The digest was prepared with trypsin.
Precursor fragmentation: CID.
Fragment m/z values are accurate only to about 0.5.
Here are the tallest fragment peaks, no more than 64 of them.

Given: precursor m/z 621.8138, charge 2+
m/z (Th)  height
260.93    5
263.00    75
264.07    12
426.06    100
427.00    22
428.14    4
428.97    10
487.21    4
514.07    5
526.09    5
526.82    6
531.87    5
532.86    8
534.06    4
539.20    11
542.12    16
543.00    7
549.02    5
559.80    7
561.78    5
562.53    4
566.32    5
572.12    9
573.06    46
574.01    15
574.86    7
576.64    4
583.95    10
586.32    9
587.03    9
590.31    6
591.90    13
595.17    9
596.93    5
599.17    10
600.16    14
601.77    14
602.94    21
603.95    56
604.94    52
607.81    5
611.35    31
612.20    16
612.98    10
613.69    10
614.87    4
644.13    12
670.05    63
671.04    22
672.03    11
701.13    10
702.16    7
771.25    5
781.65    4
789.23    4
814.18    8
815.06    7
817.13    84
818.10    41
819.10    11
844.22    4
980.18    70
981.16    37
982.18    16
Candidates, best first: {"WIELGAFYPF": "confident"}
Modifications: none; Chemical formula: C65H83N11O14; Calculated monoisotopic mass: 1241.6121 Da; Error: +0.8 ppm; Cleavages seen: 6 of 9; Peptide ends: one end was not made by the enzyme
Peak identities: y2 (263.00); y3 (426.06); y3 M+1 (427.00); b3 (428.97); a4 (514.07); b4 (542.12); b4 M+1 (543.00); y4 (573.06); y4 M+1 (574.01); b5 (599.17); y5 (644.13); b6 (670.05); b6 M+1 (671.04); y6 (701.13); a7 (789.23); y7 (814.18); b7 (817.13); b7 M+1 (818.10); b8 (980.18); b8 M+1 (981.16)